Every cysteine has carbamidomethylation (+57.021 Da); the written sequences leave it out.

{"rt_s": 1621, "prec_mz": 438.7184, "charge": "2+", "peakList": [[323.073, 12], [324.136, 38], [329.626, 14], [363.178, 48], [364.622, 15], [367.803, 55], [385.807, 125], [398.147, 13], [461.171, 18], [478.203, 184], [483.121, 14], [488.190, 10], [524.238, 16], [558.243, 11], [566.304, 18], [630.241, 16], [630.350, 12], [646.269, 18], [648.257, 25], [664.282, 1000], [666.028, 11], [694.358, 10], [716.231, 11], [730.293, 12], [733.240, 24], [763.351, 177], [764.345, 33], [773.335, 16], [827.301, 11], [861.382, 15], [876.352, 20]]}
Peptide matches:
* LVWDMGR - 0.98
Modified residues: none | Monoisotopic mass: 875.4324 Da | Precursor mass error: -11.5 ppm | Share of listed intensity explained: 73% | Bond coverage: 4 of 6 | Protein: Succinate dehydrogenase subunit C (PDIGIT_LOCUS2732, A0A9W4XIG3) | Location: 142-148 | Protein's organism: Periconia digitata | Neutral mass: 875.422 Da | Peptide ends: one end was not made by the enzyme
Identified fragments: y3 363.178; y4 478.203; y5 664.282; y6 763.351; y5-H2O 646.269; y5-NH3^2+ 324.136

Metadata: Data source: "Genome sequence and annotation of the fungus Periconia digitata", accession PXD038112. The origin of the sample is Periconia digitata. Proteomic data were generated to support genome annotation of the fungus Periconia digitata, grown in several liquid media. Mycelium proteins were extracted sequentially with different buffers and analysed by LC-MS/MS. Recorded for this sample: strain: Y3 (CNCM I-4278); material: mycelium. Digestion protease: trypsin. Tandem mass spectra were obtained on timsTOF Pro.